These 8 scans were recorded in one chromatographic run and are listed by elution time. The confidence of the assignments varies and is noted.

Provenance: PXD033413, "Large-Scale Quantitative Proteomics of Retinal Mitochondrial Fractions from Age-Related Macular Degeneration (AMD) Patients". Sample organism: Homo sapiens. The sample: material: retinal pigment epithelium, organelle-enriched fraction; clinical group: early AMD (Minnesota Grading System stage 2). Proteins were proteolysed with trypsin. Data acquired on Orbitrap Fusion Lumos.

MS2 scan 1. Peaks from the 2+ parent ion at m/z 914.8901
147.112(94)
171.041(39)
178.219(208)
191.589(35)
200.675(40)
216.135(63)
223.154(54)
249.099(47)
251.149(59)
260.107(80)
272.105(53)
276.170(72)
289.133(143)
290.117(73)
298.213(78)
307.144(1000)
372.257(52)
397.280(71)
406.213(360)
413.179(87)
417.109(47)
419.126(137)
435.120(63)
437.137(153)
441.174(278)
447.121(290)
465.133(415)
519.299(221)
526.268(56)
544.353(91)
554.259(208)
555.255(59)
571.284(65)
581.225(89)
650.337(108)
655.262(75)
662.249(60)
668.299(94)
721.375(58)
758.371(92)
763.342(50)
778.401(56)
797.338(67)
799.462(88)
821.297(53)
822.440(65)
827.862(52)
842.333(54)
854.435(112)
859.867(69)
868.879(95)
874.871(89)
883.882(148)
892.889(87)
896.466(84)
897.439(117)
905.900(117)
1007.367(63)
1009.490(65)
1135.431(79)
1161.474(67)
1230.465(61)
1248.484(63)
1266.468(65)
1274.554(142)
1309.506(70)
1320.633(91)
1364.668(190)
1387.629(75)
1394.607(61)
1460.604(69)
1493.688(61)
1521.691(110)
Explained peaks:
y1: 147.112
y2: 307.144
y3: 406.213
y4: 519.299
y5: 650.337
y6: 721.375
y13++: 763.342
y14++: 827.862
b4: 441.174
b5: 554.259
b6: 668.299
b7: 797.338
b9: 1007.367
y2-H2O: 289.133
y2-NH3: 290.117
b11-H2O++: 581.225
a4: 413.179
Peptide call: SSEHINEGETAMLVC[+57.0215]K, carrying an aluminium ion in place of three protons (+23.958 Da) at an undetermined site (confidence 0.90)
Measured neutral mass: 1827.766 Da

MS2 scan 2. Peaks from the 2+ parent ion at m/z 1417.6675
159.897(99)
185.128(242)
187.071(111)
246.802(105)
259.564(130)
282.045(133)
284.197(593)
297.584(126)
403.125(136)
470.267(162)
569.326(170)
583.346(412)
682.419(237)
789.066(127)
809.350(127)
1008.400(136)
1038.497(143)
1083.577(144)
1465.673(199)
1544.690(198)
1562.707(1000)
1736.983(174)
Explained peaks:
y12: 1465.673
y13: 1562.707
b2: 185.128
b3: 284.197
b6: 583.346
b7: 682.419
y13-H2O: 1544.690
int GE: 187.071
Peptide call: ALVIGEVTSGGC[+57.0215]QPPQTYHVDDTNLY (confidence 0.60)
Measured neutral mass: 2833.320 Da

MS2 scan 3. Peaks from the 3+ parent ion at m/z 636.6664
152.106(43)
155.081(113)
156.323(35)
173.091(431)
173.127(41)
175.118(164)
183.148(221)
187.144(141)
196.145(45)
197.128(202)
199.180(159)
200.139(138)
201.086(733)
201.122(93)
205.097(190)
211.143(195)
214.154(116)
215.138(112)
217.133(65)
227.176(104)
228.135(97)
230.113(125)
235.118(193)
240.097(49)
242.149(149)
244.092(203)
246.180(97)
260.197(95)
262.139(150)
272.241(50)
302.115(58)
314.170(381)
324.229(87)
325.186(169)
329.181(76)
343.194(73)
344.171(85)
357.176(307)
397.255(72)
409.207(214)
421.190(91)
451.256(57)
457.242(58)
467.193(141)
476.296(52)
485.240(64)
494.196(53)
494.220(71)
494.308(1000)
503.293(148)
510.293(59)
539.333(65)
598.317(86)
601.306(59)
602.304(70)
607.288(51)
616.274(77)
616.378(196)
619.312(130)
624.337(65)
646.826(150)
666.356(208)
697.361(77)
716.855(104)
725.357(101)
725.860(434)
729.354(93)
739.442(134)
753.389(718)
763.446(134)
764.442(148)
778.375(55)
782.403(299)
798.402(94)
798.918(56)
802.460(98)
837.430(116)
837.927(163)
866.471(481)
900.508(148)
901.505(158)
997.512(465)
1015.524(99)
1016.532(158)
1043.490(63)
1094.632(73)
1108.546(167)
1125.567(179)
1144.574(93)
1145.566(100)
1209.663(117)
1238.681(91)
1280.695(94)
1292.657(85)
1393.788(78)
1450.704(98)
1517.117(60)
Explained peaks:
y2: 260.197
y3: 397.255
y4: 494.308
y6: 666.356
y7: 753.389
y8: 866.471
y9: 997.512
y10: 1125.567
b2: 201.086
b3: 314.170
y4-H2O: 476.296
y10-NH3: 1108.546
a2: 173.091
int LGA: 242.149
int GAD: 244.092
int DLQ: 357.176
Peptide call: AEILGADLQMLSGDPHLK (confidence 0.99)
PTMs: none
Bonds covered: 10 of 17
Measured neutral mass: 1906.977 Da

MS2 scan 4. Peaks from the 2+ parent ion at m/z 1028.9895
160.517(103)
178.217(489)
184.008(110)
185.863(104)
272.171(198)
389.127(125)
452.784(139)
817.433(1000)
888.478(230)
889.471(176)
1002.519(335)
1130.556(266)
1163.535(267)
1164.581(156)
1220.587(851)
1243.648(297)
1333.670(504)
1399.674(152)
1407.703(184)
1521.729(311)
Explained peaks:
y2: 272.171
y7: 817.433
y8: 888.478
y9: 1002.519
y10: 1130.556
y11: 1243.648
y13: 1521.729
Peptide call: GLDSYDYLQNAPPGFFPR (confidence 0.90)
PTMs: none
Bonds covered: 7 of 17
Measured neutral mass: 2055.964 Da

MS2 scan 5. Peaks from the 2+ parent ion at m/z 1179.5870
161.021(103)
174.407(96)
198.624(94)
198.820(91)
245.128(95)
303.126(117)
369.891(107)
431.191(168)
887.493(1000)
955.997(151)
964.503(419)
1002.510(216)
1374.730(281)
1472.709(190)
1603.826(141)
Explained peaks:
y8: 887.493
y9: 1002.510
y12: 1374.730
y17++: 964.503
b2: 245.128
b4: 431.191
Peptide call: PFADPDLNNPFKDPSVTQVTR (confidence 0.90)
PTMs: none
Bonds covered: 5 of 20
Measured neutral mass: 2357.159 Da

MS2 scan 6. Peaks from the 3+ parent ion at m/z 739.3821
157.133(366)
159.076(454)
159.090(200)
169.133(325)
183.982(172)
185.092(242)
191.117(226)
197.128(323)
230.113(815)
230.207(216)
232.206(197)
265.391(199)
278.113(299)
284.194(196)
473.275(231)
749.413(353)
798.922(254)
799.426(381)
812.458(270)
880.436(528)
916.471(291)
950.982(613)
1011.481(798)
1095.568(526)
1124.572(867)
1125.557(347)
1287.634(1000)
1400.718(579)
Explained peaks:
y5: 749.413
y6: 880.436
y7: 1011.481
y8: 1124.572
y9: 1287.634
y10: 1400.718
y12++: 798.922
b2: 159.076
b3: 230.113
int PV-CO: 169.133
int PV: 197.128
int YN: 278.113
int PVIY: 473.275
y12++ M+1: 799.426
Peptide call: SAAIYNPVIYIMMNK[+57.0215]QFR (confidence 0.70)
Measured neutral mass: 2215.124 Da

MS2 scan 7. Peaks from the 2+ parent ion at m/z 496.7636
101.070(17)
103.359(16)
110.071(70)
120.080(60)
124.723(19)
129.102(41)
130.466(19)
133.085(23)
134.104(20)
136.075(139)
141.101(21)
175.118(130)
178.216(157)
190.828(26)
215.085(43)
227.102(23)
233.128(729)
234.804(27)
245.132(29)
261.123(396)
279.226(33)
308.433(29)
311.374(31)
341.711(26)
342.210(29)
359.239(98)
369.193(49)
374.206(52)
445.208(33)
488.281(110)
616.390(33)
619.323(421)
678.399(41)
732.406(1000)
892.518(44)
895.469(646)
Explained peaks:
y1: 175.118
y3: 359.239
y4: 488.281
y5: 619.323
y6: 732.406
y7: 895.469
b2: 261.123
b3: 374.206
y3-NH3: 342.210
a2: 233.128
int LM: 245.132
int LMEA: 445.208
immonium Y: 136.075
Peptide call: PYLMEAIR (confidence 0.99)
PTMs: none
Bonds covered: 6 of 7
Measured neutral mass: 991.513 Da

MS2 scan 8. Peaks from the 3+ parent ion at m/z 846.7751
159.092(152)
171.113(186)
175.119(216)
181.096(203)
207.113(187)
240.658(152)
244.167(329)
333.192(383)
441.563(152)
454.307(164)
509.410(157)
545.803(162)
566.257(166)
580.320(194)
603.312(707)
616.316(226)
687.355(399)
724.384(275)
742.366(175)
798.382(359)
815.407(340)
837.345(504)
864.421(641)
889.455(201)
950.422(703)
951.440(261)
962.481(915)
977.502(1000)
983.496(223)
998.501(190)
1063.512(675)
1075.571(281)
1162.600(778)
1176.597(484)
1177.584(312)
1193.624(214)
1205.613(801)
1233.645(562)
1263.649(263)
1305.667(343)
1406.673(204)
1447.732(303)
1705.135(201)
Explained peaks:
y5: 616.316
y6: 687.355
y7: 815.407
y8: 962.481
y9: 1075.571
y10: 1162.600
y11: 1233.645
y13: 1447.732
b2: 171.113
b8: 864.421
b9: 977.502
b10++: 545.803
b11: 1205.613
b11++: 603.312
y7-NH3: 798.382
Peptide call: LGQHIEDALLDVASLFQAGQHFK via the M+1 peak (confidence 0.99)
PTMs: none
Bonds covered: 12 of 22
Measured neutral mass: 2537.303 Da (M+1 peak)